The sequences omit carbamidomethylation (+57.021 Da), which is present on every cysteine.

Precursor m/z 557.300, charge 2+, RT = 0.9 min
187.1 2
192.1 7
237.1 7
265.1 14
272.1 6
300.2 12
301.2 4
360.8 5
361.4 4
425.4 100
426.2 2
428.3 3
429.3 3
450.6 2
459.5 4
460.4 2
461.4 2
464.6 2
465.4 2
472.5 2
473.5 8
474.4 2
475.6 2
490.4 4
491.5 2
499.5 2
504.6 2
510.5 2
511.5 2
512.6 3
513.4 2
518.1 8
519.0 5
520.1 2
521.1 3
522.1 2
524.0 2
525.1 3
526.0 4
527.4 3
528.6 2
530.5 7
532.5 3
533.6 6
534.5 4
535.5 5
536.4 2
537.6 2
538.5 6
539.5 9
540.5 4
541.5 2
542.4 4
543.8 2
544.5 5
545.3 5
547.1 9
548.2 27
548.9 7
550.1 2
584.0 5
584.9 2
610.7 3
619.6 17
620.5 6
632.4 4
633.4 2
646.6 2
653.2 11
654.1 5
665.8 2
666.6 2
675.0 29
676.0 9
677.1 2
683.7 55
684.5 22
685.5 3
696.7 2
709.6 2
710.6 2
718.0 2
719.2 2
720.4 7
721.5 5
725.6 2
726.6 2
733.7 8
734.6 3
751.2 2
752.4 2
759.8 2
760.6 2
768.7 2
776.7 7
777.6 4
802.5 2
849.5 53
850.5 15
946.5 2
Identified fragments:
653.2,y5
752.4,y6
849.5,y7
425.4,y7²⁺
265.1,b2
542.4,b5-H2O
802.5,b7-H2O
237.1,a2
548.2,precursor-H2O²⁺
654.1,y5 isotope
850.5,y7 isotope
Likeliest peptide: YTPVVFIM(+15.99)K (more likely than not, 80%)

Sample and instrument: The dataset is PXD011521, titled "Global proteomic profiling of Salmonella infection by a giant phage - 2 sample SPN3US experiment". For digestion, trypsin was used. Data acquired on LTQ Orbitrap Velos. Low-resolution MS/MS; allow 0.5 m/z on fragment masses.